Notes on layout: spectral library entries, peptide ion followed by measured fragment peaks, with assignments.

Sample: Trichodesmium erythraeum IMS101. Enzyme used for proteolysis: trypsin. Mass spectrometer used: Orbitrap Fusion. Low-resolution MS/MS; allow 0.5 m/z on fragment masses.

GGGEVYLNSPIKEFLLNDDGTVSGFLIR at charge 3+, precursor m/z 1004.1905
175.12 29 y1+
199.21 27
226.13 29
244.10 38
284.11 30
301.17 41 b4+
316.07 27
328.16 26
339.20 40
342.10 30
343.10 31
369.16 33
372.11 29
426.19 28
445.18 27
466.16 30
468.29 27
514.28 34
518.28 31
538.24 29
540.25 26
546.18 26 b6-NH3+
553.24 34
554.24 32
555.21 31
556.22 28
563.19 37 b6+
605.28 28 y5+
624.17 28
639.17 28
673.26 32
692.38 84 y6+
693.42 30 y6+ iso1
702.32 28
713.32 33
728.47 28
771.32 30
790.37 28 b8+
791.45 67 y7+
792.43 29 y7+ iso1
818.44 35
845.28 29
861.35 29
892.48 49 y8+
894.47 28
912.39 53
927.34 26
949.52 100 y9+
962.52 26 y17++
964.39 35
966.45 31 y26+++
1064.52 31 y10+
1065.54 35
1072.51 26
1179.47 57 y11+
1180.51 41 y11+ iso1
1209.51 27
1221.51 27
1276.69 28
1289.06 29
1293.63 76 y12+
1294.59 33 y12+ iso1
1304.63 28
1406.69 67 y13+
Assignment confidence: very high

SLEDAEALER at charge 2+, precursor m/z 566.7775
128.04 3
129.15 3
136.05 6
147.11 3
157.12 3 y1-H2O+
173.10 100 a2+
174.07 5
175.10 10 y1+
185.17 5
201.14 23 b2+
215.08 3
217.11 3
226.11 4
243.11 3
245.09 3
272.15 5
282.18 3
287.17 5 y2-NH3+
304.13 8 y2+
312.14 4 b3-H2O+
316.10 6
330.14 3 b3+
342.25 3
353.08 3
400.30 5 y3-NH3+
417.22 8
419.27 6
427.13 5 b4-H2O+
445.19 4 b4+
454.18 5
471.18 4
488.31 29 y4+
489.23 4 y4+ iso1
494.20 5
498.28 4 b5-H2O+
501.22 3
533.25 3
549.73 3
599.28 7 y5-H2O+
617.33 26 y5+
618.31 9 y5+ iso1
647.36 6
687.41 3
688.33 41 y6+
689.38 14 y6+ iso1
706.30 3
742.34 3
762.37 10
775.41 3
786.30 3 y7-NH3+
803.37 58 y7+
803.89 3
804.38 21
805.41 3
817.38 3
873.41 3
890.38 7
914.42 12 y8-H2O+
915.41 5
916.38 4
932.41 64 y8+
932.91 3
933.37 29
934.36 5
Assignment confidence: very high

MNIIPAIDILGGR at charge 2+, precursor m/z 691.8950
130.24 5
136.10 6
141.07 12
155.09 10
159.11 12
170.98 5
173.07 5
175.13 13 y1+
183.04 5
199.18 5
201.09 9
211.09 5
227.07 5
229.10 10 b2-NH3+
240.17 5
246.05 53 b2+
247.10 6
268.15 15
272.13 8 y3-NH3+
286.16 5
337.11 5
341.24 7 b3-H2O+
353.16 7
359.16 32 b3+
360.18 10 b3+ iso1
365.20 6
367.18 5
383.16 30
388.19 6
397.16 8
426.11 5
428.22 5
468.27 9
496.24 11
510.20 9
515.28 17 y5+
516.32 7 y5+ iso1
558.28 5
563.29 34
564.34 5
581.36 6
589.74 5
609.26 5
630.27 10 y6+
649.31 5
758.34 12
775.35 99
776.40 22
814.39 11 y8+
888.46 23
889.50 5
911.50 100 y9+
912.47 44 y9+ iso1
913.55 6
955.53 5
1003.46 31
1004.51 9
1024.60 10 y10+
1025.58 5 y10+ iso1
1116.56 5
1161.56 5
1173.59 20
1174.59 9
1199.60 5
Assignment confidence: very high

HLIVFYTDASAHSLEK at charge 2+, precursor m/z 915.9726
223.15 87 a2+
243.08 30
244.14 21
251.07 98 b2+
278.05 22
346.15 100 b3-H2O+
357.18 21
364.27 85 b3+
402.16 23
463.28 50 b4+
473.09 38
476.69 20
488.64 22
515.28 29
515.99 22
540.28 34
546.15 21
569.40 20
570.38 22
595.39 35
604.18 23
607.08 24
610.29 21 b5+
613.37 22 y5+
623.25 31
631.18 35
652.84 20
662.52 33
665.55 30
669.34 27
675.21 26
680.56 30
721.79 33 b13++
723.38 38
734.60 27 y13++
753.27 22 y7-H2O+
757.85 22
765.37 24
772.10 28
782.42 23
787.24 27
789.40 25
829.07 78
838.22 26
840.43 23
844.75 24
845.39 23
881.46 37
881.96 72
893.50 24
897.57 25
906.90 31 prec-H2O++
924.44 51
1014.20 35
1058.51 51 y10+
1060.17 53
1061.92 26
1221.56 20 y11+
1222.56 24
1234.24 46
1236.49 31
1321.52 37
1368.61 42 y12+
1580.60 24
Assignment confidence: very high